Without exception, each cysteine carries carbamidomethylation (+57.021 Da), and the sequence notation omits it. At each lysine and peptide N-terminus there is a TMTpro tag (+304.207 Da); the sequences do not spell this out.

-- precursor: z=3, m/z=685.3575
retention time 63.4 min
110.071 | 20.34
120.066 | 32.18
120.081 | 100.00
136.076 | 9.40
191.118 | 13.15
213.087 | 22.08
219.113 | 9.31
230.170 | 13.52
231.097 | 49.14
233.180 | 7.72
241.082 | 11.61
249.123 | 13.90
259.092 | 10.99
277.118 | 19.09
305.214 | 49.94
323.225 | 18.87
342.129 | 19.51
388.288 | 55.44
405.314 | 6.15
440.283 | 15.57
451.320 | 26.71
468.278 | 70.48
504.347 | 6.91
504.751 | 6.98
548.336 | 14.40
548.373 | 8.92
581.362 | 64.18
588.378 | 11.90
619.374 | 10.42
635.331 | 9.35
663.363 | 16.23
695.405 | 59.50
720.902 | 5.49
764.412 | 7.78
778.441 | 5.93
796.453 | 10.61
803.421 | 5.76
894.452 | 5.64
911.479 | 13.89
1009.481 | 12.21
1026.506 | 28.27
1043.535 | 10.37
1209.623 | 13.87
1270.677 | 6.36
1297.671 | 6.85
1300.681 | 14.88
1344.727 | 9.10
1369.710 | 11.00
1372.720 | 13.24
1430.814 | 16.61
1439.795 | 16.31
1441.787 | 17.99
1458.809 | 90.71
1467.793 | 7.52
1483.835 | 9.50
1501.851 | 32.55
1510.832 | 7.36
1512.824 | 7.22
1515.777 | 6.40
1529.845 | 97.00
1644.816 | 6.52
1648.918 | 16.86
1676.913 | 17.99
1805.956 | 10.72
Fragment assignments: F immonium 120.081 | b(8) 1529.845 | b(7) 1458.809 | b(1) 468.278 | b(2) 581.362 | b(3) 695.405 | intact tag 305.214 | y(2)-H2O 231.097 | a(8) 1501.851 | y(1) 120.066 | b(6) 1026.506 | int FE 277.118 | b(7)-NH3 1441.787 | b(9) 1676.913 | a(9) 1648.918 | a(7) 1430.814 | int DDK 663.363 | a(1) 440.283 | int DK 548.336 | int FE-CO 249.123 | b(5) 911.479 | int AF-CO 191.118 | b(6)-NH3 1009.481 | int EE-H2O 241.082 | int EE 259.092 | b(10) 1805.956 | b(4) 796.453 | int DKA 619.374 | Y immonium 136.076 | int AF 219.113 | int TDDK 764.412 | b(8)-NH3 1512.824 | int KA 504.347 | b(4)-H2O 778.441 | b(5)-NH3 894.452 | b(7)-H2O^2 720.902
Putative peptide: YLNTDDKAFEET, very strong
Monoisotopic mass: 2053.0501 Da
Cleavages seen: 11 of 11
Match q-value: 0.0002
Source protein: N-acyl-phosphatidylethanolamine-hydrolyzing phospholipase D (Napepld, Q769K2)
Position in protein: 385-396
Order not shown by the fragments: none

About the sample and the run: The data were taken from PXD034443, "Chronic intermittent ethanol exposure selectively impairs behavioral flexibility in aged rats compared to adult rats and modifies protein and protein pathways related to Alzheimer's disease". Organism(s): Rattus norvegicus. Conditions of this sample: material: hippocampus; time: aged (70 weeks old at start); tmt mix: ethanol gavage and water gavage rats; fraction: 20. Digest: trypsin. Instrument used: Q Exactive HF.